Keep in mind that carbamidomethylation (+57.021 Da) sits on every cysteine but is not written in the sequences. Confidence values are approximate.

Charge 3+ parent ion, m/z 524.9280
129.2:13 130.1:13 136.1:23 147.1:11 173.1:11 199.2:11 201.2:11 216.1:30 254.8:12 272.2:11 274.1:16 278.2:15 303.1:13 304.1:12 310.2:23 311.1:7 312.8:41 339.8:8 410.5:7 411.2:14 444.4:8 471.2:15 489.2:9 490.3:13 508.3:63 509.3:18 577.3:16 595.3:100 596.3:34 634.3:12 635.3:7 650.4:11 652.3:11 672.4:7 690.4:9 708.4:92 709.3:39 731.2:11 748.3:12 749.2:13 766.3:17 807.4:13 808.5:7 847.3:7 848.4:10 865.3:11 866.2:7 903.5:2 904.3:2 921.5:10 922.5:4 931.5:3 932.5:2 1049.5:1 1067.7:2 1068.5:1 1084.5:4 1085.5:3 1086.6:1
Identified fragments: 147.1 y(1); 310.2 y(2); 411.2 y(3); 508.3 y(4); 254.8 y(4)^2+; 595.3 y(5); 708.4 y(6); 807.4 y(7); 921.5 y(8); 1084.5 y(9); 216.1 b(2); 303.1 b(3); 489.2 b(4); 652.3 b(5); 766.3 b(6); 865.3 b(7); 129.2 y(1)-H2O; 577.3 y(5)-H2O; 690.4 y(6)-H2O; 471.2 b(4)-H2O; 634.3 b(5)-H2O; 748.3 b(6)-H2O; 847.3 b(7)-H2O; 848.4 b(7)-NH3; 136.1 Imm-Y; 509.3 y(4) isotope; 596.3 y(5) isotope; 709.3 y(6) isotope; 808.5 y(7) isotope; 866.2 b(7) isotope; 922.5 y(8) isotope
Peptide call: SQSWYNVLSPTYK
Probability correct: 0.99
Monoisotopic mass: 1571.7620 Da
Error: +0.1 ppm
Protein: Protein Aster-B (Gramd1b, Q80TI0)
Residues: 80-92
Organism: Mus musculus
Observed mass: 1571.762 Da

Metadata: The sample comes from Mus musculus. The study maps proteins that bind the glutamate receptor delta-1 (GluD1) at developing synapses, to explain how it organises inhibitory synapses. GluD1 was immunoprecipitated from synaptic membrane fractions of postnatal day 15 mouse brains in three independent replicates, each compared with a control pull-down using total rabbit IgG. The sample: strain: Swiss; material: brain synaptic membrane fraction; time: postnatal day 15; extract: immunoprecipitation, on-bead tryptic digest. enzyme=trypsin. How were the spectra acquired? On Orbitrap Fusion Lumos, using HCD. Fragments were measured at unit resolution, so match them within 0.5 m/z.